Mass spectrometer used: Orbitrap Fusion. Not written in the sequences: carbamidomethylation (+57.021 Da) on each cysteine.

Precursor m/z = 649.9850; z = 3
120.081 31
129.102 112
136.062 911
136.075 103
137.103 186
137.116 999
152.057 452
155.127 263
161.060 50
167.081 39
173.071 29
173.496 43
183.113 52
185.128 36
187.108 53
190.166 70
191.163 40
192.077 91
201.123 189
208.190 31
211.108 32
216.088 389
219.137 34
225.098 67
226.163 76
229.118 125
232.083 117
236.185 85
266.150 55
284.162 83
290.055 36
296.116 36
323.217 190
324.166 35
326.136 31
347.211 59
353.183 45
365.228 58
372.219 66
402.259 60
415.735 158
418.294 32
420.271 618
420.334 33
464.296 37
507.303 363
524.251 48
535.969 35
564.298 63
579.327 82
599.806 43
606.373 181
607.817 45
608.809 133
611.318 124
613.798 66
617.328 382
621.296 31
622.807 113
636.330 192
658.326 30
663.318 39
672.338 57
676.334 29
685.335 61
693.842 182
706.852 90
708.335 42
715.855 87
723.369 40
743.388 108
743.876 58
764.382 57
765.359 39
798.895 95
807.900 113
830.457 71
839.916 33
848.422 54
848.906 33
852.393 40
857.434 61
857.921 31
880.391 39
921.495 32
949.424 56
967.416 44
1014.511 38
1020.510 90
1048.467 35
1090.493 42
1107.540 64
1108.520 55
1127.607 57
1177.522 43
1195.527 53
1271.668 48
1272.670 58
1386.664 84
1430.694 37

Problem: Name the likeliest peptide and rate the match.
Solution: {"K(+8.01)VEVDGSLS(+79.97)DSHVSPPAK(+8.01)": "95%"}

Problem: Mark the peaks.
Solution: 155.127 y1 +K(+8.01), 226.163 y2 +A, 323.217 y3 +P, 420.271 y4 +P, 507.303 y5 +S, 606.373 y6 +V, 372.219 y7++ +H, 830.457 y8 +S, 415.735 y8++, 236.185 b2 +K(+8.01)V, 365.228 b3 +E, 464.296 b4 +V, 579.327 b5 +D, 723.369 b7 +GS, 137.116 y1-H2O, 402.259 y4-H2O, 1014.511 y10-H3PO4, 1127.607 y11-H3PO4, 564.298 y11-H3PO4++, 607.817 y12-H3PO4++, 1386.664 y14-H3PO4, 693.842 y14-H3PO4++, 807.900 y16-H3PO4++, 857.434 y17-H3PO4++, 353.183 b7-H2O++, 1020.510 b10-H3PO4, 1107.540 b11-H3PO4, 622.807 b12-H3PO4++, 672.338 b13-H3PO4++, 1430.694 b14-H3PO4, 715.855 b14-H3PO4++, 764.382 b15-H3PO4++, 848.422 b17-H3PO4++, 208.190 a2, 617.328 prec-H3PO4+++, 183.113 internal SL-H2O, 187.108 internal VS, 201.123 internal SL, 211.108 internal VE-H2O, 225.098 internal SH, 229.118 internal VE, 266.150 internal PPA, 284.162 internal VSP, 324.166 internal SHV, 857.921 y17-H3PO4++ iso1

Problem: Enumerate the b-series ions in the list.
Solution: b2, b3, b4, b5 and b7.

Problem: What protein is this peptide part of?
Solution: ATPase family AAA domain-containing protein 2B (ATAD2B, Q9ULI0), residues 73 to 90.

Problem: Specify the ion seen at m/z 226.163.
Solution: Identity of m/z 226.163: y2 - the last 2 residues (AK), charge 1+.

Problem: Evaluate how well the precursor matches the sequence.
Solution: theoretical_mz=649.9847; error=+0.5 ppm.